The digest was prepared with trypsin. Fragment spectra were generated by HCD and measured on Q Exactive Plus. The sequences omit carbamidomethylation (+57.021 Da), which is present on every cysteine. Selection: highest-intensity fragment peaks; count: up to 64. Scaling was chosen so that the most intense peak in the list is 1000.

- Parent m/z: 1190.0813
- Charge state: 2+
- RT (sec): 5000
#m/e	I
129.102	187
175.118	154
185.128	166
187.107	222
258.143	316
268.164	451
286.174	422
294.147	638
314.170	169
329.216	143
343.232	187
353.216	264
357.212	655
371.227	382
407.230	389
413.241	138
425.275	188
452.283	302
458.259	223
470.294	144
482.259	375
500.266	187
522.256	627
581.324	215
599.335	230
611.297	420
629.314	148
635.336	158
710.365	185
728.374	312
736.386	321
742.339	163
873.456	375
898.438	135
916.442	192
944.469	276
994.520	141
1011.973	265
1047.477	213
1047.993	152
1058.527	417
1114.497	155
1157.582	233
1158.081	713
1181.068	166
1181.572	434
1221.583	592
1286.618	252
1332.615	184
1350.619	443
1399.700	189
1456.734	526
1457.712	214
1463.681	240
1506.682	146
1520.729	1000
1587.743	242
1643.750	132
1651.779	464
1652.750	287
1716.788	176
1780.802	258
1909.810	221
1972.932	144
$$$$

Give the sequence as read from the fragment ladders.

Neutral mass 2378.148 Da (precursor m/z 1190.0813, 2+).

The y series goes from the C-terminus, and its starting value is water plus a proton (19.018):
y2 294.147: +275.129 = a mass that would fit F + Q, or K + M(+15.99)
y3 407.230: +113.083 = L/I
y4 522.256: +115.026 = D
y5 635.336: +113.080 = L/I
y6 736.386: +101.050 = T
y7 873.456: +137.070 = H
y9 1058.527: +185.071 = a mass that would fit A + N, or G + Q
y10 1221.583: +163.056 = Y
y11 1350.619: +129.036 = E
y13 1520.729: +170.110 = a mass that would fit A + V, or G + L/I
y14 1651.779: +131.050 = M
y15 1780.802: +129.023 = E
Mass difference, last y ion to MH+: 598.35 = residues not identified by this step

Start at 1.007 (a proton) and follow the b series from the N-terminus:
b2 187.107: +186.100 = a mass that would fit S + V
b3 286.174: +99.067 = V
b4 357.212: +71.038 = A
b5 470.294: +113.082 = L/I
b6 599.335: +129.041 = E
b7 728.374: +129.039 = E
b9 916.442: +188.068 = a mass that would fit G + M, or S + T
b 1972.932: +1056.490 = residues not identified by this step
Difference between MH+ less water and the last b ion: 388.21 = residues not identified by this step

From b 916.442, y 1520.729 and the neutral mass: 57.01 = G
From b 916.442, y 1350.619 and the neutral mass: 113.10 = L/I

Reading, N- to C-terminus: [gap 186.100]VALEEMGLEY[gap 185.071]HTLDL[gap 275.129] (unresolved stretches are given as masses). Read L as L or I.

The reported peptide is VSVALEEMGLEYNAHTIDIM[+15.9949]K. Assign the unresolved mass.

VS weighs 186.100, for the gap of 186.100.
NA weighs 185.080, for the gap of 185.071.
M[+15.9949]K weighs 275.130, for the gap of 275.129.
Whole peptide: calculated 2378.150 Da, measured 2378.148.

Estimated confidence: very strong
Peak assignments: y(1)-18 at 129.10; int AL at 185.13; b(2) at 187.11; int SVA at 258.14; b(3)-18 at 268.16; b(3) at 286.17; y(2) at 294.15; int ALE at 314.17; a(4) at 329.22; y(3)-64 at 343.23; b(4) at 357.21; int SVAL at 371.23; y(3) at 407.23; b(5)-18 at 452.28; y(4)-64 at 458.26; b(5) at 470.29; y(4) at 522.26; b(6)-18 at 581.32; b(6) at 599.34; y(10)^2+ at 611.30; y(5) at 635.34; b(7)-18 at 710.37; b(7) at 728.37; y(6) at 736.39; y(7) at 873.46; b(9)-18 at 898.44; b(9) at 916.44; y(8) at 944.47; y(9)-64 at 994.52; y(17)^2+ at 1011.97; y(18)^2+ at 1047.48; y(9) at 1058.53; y(10)-64 at 1157.58; precursor-64^2+ at 1158.08; precursor-18^2+ at 1181.07; precursor-17^2+ at 1181.57; y(10) at 1221.58; y(11)-18 at 1332.62; y(11) at 1350.62; y(13)-64 at 1456.73; b(14) at 1506.68; y(13) at 1520.73; b(15) at 1643.75; y(14) at 1651.78; y(15) at 1780.80; b(18) at 1972.93